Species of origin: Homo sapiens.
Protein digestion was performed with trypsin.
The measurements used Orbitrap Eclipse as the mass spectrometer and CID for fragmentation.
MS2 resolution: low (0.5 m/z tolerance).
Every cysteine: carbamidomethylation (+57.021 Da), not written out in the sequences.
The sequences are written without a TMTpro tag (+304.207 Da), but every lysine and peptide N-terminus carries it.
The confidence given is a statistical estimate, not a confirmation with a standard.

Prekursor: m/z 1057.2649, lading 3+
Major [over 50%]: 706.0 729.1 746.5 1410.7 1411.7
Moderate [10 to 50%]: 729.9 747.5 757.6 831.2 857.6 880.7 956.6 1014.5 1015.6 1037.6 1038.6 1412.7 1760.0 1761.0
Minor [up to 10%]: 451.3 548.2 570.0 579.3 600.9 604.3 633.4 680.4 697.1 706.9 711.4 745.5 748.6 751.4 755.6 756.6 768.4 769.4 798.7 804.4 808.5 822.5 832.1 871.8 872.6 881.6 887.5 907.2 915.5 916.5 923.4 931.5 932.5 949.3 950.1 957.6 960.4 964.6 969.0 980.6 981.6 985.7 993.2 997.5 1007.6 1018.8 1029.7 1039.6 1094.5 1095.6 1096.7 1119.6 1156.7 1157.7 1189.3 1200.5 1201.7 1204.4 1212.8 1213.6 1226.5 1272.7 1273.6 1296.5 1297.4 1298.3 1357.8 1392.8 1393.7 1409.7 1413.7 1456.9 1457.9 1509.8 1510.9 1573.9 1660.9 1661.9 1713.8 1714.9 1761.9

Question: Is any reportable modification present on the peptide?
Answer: No.

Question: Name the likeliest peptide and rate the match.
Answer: NITIPISLSNVGFVPLYGGDQTQK (confidence 99%)

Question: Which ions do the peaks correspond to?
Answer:
* 451.3 = y1
* 579.3 = y2
* 680.4 = y3
* 808.5 = y4
* 923.4 = y5
* 980.6 = y6
* 1037.6 = y7
* 1200.5 = y8
* 1410.7 = y10
* 706.0 = y10^2
* 1509.8 = y11
* 755.6 = y11^2
* 1713.8 = y13
* 857.6 = y13^2
* 907.2 = y14^2
* 1007.6 = y16^2
* 1212.8 = y20^2
* 633.4 = b3
* 746.5 = b4
* 956.6 = b6
* 1156.7 = b8
* 1357.8 = b10
* 1456.9 = b11
* 729.1 = b11^2
* 757.6 = b12^2
* 1660.9 = b13
* 831.2 = b13^2
* 1760.0 = b14
* 880.7 = b14^2
* 985.7 = b16^2
* 1095.6 = b18^2
* 1392.8 = y10-18
* 1393.7 = y10-17
* 747.5 = b4 M+1
* 957.6 = b6 M+1
* 981.6 = y6 M+1
* 1038.6 = y7 M+1
* 1157.7 = b8 M+1
* 1201.7 = y8 M+1
* 1411.7 = y10 M+1
* 1457.9 = b11 M+1
* 1510.9 = y11 M+1
* 1661.9 = b13 M+1
* 1714.9 = y13 M+1
* 1761.0 = b14 M+1

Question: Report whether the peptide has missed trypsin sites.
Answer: None present.

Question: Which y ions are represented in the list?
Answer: y1, y2, y3, y4, y5, y6, y7, y8, y10, y11, y13, y14, y16 and y20.

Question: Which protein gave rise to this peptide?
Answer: Soluble lamin-associated protein of 75 kDa (FAM169A, Q9Y6X4), residues 42 to 65.